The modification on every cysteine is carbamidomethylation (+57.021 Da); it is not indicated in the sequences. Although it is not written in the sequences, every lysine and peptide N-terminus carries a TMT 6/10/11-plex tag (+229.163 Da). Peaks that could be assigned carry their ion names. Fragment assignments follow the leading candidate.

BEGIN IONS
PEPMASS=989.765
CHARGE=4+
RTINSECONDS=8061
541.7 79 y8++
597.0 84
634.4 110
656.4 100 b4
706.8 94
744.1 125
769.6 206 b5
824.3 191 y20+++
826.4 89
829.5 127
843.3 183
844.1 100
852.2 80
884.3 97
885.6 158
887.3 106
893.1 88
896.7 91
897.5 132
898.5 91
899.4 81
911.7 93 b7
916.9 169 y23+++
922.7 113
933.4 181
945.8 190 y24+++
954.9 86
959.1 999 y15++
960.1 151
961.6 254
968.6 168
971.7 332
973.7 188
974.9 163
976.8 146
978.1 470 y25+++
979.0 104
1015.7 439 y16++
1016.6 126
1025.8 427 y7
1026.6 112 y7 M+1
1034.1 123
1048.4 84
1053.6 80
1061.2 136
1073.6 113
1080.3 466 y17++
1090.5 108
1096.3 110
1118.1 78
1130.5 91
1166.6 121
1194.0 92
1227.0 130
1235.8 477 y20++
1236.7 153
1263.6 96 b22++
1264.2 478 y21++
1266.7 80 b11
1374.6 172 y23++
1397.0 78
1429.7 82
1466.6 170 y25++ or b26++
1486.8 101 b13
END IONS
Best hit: LQQGLAANPSGYGPLTELPDWSYADGRPAPPMK (90%)
Modified residues: only the fixed ones; Chemical formula: C173[13C]8H277N43[15N]2O52S; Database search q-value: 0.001; Source protein: Large ribosomal subunit protein mL52 (MRPL52, Q86TS9); Location: 29-61; Order not shown by the fragments: L1-G4, P14-T16, P19-S22, Y23-D25, R27-K33

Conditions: organism=Homo sapiens. Digest: trypsin. Spectra were recorded on Orbitrap Fusion Lumos using CID fragmentation. Fragment tolerance: 0.5 m/z.